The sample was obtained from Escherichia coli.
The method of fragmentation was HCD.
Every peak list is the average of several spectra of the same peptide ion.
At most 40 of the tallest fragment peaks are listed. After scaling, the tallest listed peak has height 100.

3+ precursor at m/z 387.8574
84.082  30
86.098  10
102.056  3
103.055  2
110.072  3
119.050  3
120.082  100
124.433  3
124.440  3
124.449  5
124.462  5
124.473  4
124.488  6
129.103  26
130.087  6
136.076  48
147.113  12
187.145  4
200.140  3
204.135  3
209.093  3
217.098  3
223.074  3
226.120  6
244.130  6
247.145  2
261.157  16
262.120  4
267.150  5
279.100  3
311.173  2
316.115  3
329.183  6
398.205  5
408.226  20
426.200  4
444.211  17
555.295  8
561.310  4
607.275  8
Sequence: KAEDYFFNK (70%); or KAEN(+0.98)YFFNK (20%)
Peak labels under the best match:
84.082,imm K-NH3
102.056,imm E
120.082,imm F
129.103,y1-H2O
130.087,y1-NH3
136.076,imm Y
147.113,y1
200.140,b2
244.130,y2-NH3
261.157,y2
262.120,int FN
279.100,int DY
311.173,b3-H2O
316.115,int AED
329.183,b3
408.226,y3
426.200,b4-H2O
444.211,b4
555.295,y4
607.275,b5